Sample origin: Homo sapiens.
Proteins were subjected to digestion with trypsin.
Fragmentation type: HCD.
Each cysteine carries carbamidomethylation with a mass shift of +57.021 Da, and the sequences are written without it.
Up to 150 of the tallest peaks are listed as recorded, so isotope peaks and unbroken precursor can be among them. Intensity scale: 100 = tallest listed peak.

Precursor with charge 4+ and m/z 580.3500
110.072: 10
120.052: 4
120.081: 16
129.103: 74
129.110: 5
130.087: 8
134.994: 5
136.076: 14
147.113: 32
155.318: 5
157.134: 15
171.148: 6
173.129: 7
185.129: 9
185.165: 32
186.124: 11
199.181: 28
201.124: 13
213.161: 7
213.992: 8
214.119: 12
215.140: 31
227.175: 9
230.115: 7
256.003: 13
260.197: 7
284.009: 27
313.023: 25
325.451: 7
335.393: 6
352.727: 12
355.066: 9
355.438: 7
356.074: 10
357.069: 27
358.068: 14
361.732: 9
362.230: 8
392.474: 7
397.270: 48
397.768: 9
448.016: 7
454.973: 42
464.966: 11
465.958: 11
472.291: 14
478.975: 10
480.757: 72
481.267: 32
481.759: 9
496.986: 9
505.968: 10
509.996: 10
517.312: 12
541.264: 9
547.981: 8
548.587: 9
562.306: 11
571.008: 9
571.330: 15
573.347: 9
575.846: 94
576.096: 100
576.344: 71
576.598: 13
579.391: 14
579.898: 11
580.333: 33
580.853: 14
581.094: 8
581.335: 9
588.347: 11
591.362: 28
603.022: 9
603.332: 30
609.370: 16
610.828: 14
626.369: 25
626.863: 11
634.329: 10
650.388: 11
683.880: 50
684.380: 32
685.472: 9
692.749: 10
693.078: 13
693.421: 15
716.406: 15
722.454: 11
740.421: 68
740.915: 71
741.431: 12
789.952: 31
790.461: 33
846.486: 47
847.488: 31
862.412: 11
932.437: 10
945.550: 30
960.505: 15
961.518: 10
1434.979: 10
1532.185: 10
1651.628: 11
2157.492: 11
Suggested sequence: ELKGAKLVIDVIRYEPPHIK (confidence 0.90)
Modified residues: none | Chemical formula: C108H180N28O28 | Mass error: +8.1 ppm | Bond coverage: 8 of 19 | From protein: Structural maintenance of chromosomes protein 1A (SMC1A, Q14683) | Organism: Homo sapiens
Identified fragments: 110.072 Imm-H | 129.103 y1-H2O | 130.087 y1-NH3 | 136.076 Imm-Y | 147.113 y1 | 215.140 a2 | 260.197 y2 | 361.732 b7-H2O 2+ | 362.230 b7-H2O 2+ 13C | 575.846 precursor-H2O 4+ | 576.096 precursor-H2O 4+ 13C | 576.344 precursor-H2O 4+ 13C2 | 576.598 precursor-H2O 4+ 13C3 | 591.362 y5 | 609.370 b6-H2O | 626.369 y10 2+ | 683.880 y11 2+ | 684.380 y11 2+ 13C | 692.749 y18 3+ | 693.078 y18 3+ 13C | 722.454 b7-H2O | 740.421 y12 2+ | 789.952 y13 2+ | 790.461 y13 2+ 13C